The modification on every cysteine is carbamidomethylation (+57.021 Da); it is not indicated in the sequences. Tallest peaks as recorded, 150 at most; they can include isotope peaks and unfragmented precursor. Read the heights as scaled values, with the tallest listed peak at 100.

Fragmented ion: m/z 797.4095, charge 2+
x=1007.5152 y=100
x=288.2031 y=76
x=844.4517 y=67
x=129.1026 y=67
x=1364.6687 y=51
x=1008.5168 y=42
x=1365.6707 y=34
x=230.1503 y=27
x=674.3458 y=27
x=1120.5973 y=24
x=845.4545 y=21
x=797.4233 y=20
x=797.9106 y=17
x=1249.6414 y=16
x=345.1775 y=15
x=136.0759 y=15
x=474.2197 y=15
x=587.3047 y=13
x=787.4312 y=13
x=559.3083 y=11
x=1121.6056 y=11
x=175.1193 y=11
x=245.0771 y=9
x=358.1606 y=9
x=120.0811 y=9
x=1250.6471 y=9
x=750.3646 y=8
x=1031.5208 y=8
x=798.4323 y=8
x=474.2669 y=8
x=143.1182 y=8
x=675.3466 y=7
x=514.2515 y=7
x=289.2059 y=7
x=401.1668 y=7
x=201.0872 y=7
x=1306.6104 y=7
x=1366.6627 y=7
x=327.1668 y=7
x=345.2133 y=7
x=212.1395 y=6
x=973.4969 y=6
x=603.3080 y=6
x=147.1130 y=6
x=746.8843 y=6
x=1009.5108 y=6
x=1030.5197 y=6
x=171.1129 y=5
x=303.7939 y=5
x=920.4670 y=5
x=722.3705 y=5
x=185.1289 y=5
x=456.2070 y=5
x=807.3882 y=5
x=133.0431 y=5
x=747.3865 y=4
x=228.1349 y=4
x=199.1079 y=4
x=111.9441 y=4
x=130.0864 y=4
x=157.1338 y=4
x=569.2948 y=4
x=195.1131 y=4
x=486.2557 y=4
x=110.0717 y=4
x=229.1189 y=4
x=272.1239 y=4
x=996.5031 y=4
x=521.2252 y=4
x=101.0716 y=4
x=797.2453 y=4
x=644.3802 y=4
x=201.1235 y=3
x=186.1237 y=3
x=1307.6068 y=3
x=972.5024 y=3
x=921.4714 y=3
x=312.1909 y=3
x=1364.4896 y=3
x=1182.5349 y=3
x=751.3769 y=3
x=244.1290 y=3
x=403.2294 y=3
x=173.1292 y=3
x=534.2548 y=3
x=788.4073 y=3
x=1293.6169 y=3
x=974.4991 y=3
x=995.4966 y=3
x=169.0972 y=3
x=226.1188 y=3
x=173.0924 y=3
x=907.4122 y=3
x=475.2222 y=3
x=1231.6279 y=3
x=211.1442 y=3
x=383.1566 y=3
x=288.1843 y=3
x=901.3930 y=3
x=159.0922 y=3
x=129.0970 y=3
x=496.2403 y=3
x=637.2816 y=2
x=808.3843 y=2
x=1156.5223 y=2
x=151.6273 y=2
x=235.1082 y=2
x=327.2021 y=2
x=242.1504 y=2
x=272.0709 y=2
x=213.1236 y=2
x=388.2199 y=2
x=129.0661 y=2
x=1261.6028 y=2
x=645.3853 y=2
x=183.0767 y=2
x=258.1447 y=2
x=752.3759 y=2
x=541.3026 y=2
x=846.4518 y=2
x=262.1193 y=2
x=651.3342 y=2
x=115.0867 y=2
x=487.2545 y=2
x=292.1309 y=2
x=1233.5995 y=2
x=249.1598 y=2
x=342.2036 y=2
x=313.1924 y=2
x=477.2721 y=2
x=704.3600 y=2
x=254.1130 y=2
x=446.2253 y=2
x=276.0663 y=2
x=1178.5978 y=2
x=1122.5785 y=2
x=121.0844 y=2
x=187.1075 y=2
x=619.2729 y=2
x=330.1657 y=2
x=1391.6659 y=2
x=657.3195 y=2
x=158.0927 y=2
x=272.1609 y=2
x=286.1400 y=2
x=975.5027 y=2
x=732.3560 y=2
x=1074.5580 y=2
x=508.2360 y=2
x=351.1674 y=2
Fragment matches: 175.1193 y1 +R; 288.2031 y2 +L; 403.2294 y3 +D; 474.2669 y4 +A; 603.3080 y5 +E; 674.3458 y6 +A; 787.4312 y7 +I; 844.4517 y8 +G; 1007.5152 y9 +Y; 1120.5973 y10 +I; 1249.6414 y11 +E; 1364.6687 y12 +D; 746.8843 y13(2+) +K; 230.1503 b2 +TK; 345.1775 b3 +D; 474.2197 b4 +E; 587.3047 b5 +I; 750.3646 b6 +Y; 807.3882 b7 +G; 920.4670 b8 +I; 1306.6104 b12; 158.0927 y1-17; 657.3195 y6-17; 1231.6279 y11-18; 212.1395 b2-18; 213.1236 b2-17; 327.1668 b3-18; 456.2070 b4-18; 569.2948 b5-18; 732.3560 b6-18; 973.4969 b9-18; 446.2253 a4; 559.3083 a5; 722.3705 a6; 788.4073 precursor-18(2+); 143.1182 GI-28 internal; 157.1338 IA-28 internal; 171.1129 GI internal; 173.0924 AE-28 internal; 183.0767 AE-18 internal; 185.1289 IA internal; 201.0872 AE internal; 201.1235 DL-28 internal; 229.1189 DL internal; 242.1504 GIA internal; 244.1290 KD internal; 245.0771 DE internal; 254.1130 AEA-18 internal; 272.1239 AEA internal; 358.1606 DEI internal; 486.2557 KDEI internal; 521.2252 DEIY internal; 136.0759 Imm-Y; 289.2059 y2 M+1; 475.2222 b4 M+1; 487.2545 KDEI internal M+1; 675.3466 y6 M+1; 747.3865 y13(2+) M+1; 808.3843 b7 M+1; 845.4545 y8 M+1; 846.4518 y8 M+2; 921.4714 b8 M+1; 974.4991 b9-18 M+1; 975.5027 b9-18 M+2; 1008.5168 y9 M+1; 1121.6056 y10 M+1; 1250.6471 y11 M+1; 1307.6068 b12 M+1; 1365.6707 y12 M+1; 1366.6627 y12 M+2
Putative IDs: {"TKDEIYGIAEADLR": "confident, 99%"}
Explained intensity: 70%; Backbone bonds with an ion: 13 of 13; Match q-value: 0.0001; Specificity: one end was not made by the enzyme

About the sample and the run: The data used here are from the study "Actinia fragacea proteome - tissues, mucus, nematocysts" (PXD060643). Origin (species): Actinia fragacea. Conditions of this sample: extract: SDT buffer protein extract, trypsin digest. Digestion enzyme: trypsin. The peptide ions were fragmented by HCD; the mass spectrometer was Q Exactive HF.